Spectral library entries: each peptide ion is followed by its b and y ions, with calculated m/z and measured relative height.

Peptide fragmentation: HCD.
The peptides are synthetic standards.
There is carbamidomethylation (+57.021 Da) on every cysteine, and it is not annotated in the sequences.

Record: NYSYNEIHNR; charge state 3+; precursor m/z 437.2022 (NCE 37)
-----
#1 175.119[380] y1
#2 213.614[260] y3 2+
#3 270.156[60] y4 2+
#4 278.114[150] b2
#5 289.162[430] y2
#6 391.699[110] y6 2+
#7 426.221[1000] y3
#8 473.230[40] y7 2+
#9 539.305[450] y4
#10 668.347[310] y5
#11 782.390[530] y6
#12 945.454[60] y7
-----

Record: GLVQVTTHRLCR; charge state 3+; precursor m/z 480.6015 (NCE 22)
-----
#1 171.113[130] b2
#2 270.181[100] b3
#3 398.240[30] b4
#4 421.724[40] y6 2+
#5 472.248[240] y7 2+
#6 497.308[20] b5
#7 521.782[450] y8 2+
#8 585.812[1000] y9 2+
#9 635.346[800] y10 2+
-----

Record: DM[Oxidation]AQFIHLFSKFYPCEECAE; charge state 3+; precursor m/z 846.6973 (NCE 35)
-----
#1 148.060[1000] y1
#2 219.098[570] y2
#3 263.070[570] b2
#4 334.107[210] b3
#5 379.128[190] y3
#6 430.192[50] b7 2+
#7 462.165[160] b4
#8 486.734[20] b8 2+
#9 508.171[20] y4
#10 609.234[110] b5
#11 722.318[70] b6
#12 741.366[80] b12 2+
#13 822.898[60] b13 2+
#14 859.377[90] b7
#15 871.424[30] b14 2+
#16 894.297[210] y7
#17 972.461[80] b8
#18 1015.961[50] b16 2+
#19 1080.482[40] b17 2+
#20 1119.529[80] b9
#21 1206.561[50] b10
-----